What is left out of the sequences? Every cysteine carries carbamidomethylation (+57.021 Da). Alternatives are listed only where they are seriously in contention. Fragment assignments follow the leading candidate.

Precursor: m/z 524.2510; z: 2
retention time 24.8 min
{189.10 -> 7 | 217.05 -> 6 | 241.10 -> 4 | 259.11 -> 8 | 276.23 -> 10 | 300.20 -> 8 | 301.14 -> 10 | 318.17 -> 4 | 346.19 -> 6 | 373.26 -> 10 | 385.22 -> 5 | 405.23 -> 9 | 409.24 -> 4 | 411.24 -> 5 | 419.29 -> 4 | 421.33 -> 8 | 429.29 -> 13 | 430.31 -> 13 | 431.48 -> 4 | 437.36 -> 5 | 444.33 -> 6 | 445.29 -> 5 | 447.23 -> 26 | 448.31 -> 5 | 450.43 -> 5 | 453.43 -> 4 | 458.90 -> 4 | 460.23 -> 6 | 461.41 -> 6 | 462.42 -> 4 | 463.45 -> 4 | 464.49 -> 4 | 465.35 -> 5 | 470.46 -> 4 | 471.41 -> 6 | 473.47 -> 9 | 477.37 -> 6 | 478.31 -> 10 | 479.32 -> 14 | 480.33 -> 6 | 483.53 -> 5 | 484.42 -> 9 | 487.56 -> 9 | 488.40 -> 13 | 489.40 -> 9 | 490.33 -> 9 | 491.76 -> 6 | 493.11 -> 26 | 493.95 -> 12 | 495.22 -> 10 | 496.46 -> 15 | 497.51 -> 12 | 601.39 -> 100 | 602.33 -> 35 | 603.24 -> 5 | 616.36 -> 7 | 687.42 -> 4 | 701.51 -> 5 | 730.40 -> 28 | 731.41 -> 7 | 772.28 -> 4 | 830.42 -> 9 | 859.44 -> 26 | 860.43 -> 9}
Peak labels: 189.10 b2; 276.23 y2; 300.20 b3-H2O; 301.14 y5 2+ or b3-NH3; 318.17 b3; 405.23 y3; 429.29 b4-H2O; 430.31 y7 2+; 447.23 b4; 448.31 b4 iso1; 601.39 y5; 602.33 y5 iso1; 730.40 y6; 731.41 y6 iso1; 772.28 b7; 859.44 y7; 860.43 y7 iso1
Top candidate: TSEEPVETR
Estimated probability: 0.99
Calculated monoisotopic mass: 1046.4880 Da; Intensity explained: 48%; Bonds covered: 5 of 8; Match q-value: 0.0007; Precursor neutral mass: 1046.487 Da

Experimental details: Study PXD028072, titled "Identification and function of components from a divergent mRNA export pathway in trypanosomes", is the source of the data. The sample derives from Trypanosoma cruzi Dm28c. Conditions of this sample: strain: Dm28c; genotype: wild type. The digest was prepared with trypsin. Source instrument: LTQ Orbitrap XL ETD. Low-resolution MS/MS; allow 0.5 m/z on fragment masses.